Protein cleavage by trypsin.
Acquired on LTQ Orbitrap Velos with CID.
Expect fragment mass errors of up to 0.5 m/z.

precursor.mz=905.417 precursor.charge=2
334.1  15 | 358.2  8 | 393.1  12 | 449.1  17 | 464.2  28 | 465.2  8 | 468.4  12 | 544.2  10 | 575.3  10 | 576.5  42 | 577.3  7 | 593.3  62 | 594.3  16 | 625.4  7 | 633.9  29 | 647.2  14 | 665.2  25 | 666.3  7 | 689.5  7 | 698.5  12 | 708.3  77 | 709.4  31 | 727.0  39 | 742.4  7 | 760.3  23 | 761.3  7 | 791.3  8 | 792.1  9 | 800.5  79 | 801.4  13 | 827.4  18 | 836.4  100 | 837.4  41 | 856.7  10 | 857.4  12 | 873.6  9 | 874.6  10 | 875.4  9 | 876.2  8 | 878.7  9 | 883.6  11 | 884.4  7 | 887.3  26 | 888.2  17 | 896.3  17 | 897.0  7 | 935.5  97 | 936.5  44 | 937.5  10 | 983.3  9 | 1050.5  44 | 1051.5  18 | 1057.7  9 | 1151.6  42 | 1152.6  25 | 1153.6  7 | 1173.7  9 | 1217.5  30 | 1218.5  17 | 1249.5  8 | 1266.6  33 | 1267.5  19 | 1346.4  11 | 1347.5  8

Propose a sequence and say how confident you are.
(-17.03)-QVFGEDTDVKDEAAFR
Estimated confidence: 99%

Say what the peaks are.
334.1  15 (n/a) | 358.2  8 (b3) | 393.1  12 (y3) | 449.1  17 (n/a) | 464.2  28 (y4) | 465.2  8 (y4 M+1) | 468.4  12 (y8^2) | 544.2  10 (b5) | 575.3  10 (y5-H2O) | 576.5  42 (y10^2) | 577.3  7 (n/a) | 593.3  62 (y5) | 594.3  16 (y5 M+1) | 625.4  7 (n/a) | 633.9  29 (y11^2) | 647.2  14 (n/a) | 665.2  25 (n/a) | 666.3  7 (n/a) | 689.5  7 (y12-H2O^2) | 698.5  12 (y12^2) | 708.3  77 (y6) | 709.4  31 (y6 M+1) | 727.0  39 (y13^2) | 742.4  7 (b7-H2O) | 760.3  23 (b7) | 761.3  7 (b7 M+1) | 791.3  8 (n/a) | 792.1  9 (n/a) | 800.5  79 (y14^2) | 801.4  13 (n/a) | 827.4  18 (n/a) | 836.4  100 (y7) | 837.4  41 (y7 M+1) | 856.7  10 (n/a) | 857.4  12 (b8-H2O) | 873.6  9 (n/a) | 874.6  10 (n/a) | 875.4  9 (b8) | 876.2  8 (n/a) | 878.7  9 (n/a) | 883.6  11 (n/a) | 884.4  7 (n/a) | 887.3  26 (n/a) | 888.2  17 (n/a) | 896.3  17 (precursor-H2O^2) | 897.0  7 (n/a) | 935.5  97 (y8) | 936.5  44 (y8 M+1) | 937.5  10 (n/a) | 983.3  9 (n/a) | 1050.5  44 (y9) | 1051.5  18 (y9 M+1) | 1057.7  9 (n/a) | 1151.6  42 (y10) | 1152.6  25 (y10 M+1) | 1153.6  7 (n/a) | 1173.7  9 (n/a) | 1217.5  30 (b11) | 1218.5  17 (b11 M+1) | 1249.5  8 (y11-NH3) | 1266.6  33 (y11) | 1267.5  19 (y11 M+1) | 1346.4  11 (b12) | 1347.5  8 (b12 M+1)

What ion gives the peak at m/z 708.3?
The peak at m/z 708.3 is assigned to y6, which represents the last 6 residues (DEAAFR), charge 1+.

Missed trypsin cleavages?
Yes, 1: after K10.

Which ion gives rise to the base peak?
m/z 836.4 is identified as y7, representing the last 7 residues (KDEAAFR), charge 1+.